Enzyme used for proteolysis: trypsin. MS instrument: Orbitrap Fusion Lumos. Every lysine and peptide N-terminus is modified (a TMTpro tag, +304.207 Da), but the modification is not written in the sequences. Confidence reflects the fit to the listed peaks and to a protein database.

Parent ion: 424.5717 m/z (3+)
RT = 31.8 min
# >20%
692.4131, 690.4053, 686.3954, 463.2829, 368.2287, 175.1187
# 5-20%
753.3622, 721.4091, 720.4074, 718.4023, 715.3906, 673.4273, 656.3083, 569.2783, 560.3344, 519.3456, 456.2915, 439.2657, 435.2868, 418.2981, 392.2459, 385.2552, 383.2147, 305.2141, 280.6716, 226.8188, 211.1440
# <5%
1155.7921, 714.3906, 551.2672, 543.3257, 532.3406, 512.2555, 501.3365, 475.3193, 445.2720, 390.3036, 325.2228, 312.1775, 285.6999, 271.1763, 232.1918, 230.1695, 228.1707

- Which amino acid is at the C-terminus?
  R (arginine).

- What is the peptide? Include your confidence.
  LTPSGEAHR [very strong, 99%]

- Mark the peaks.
  175.1187,y1
305.2141,cleaved tag
312.1775,y2
383.2147,y3
390.3036,a1
418.2981,b1
501.3365,b2-H2O
512.2555,y4
519.3456,b2
551.2672,y5-H2O
569.2783,y5
656.3083,y6
753.3622,y7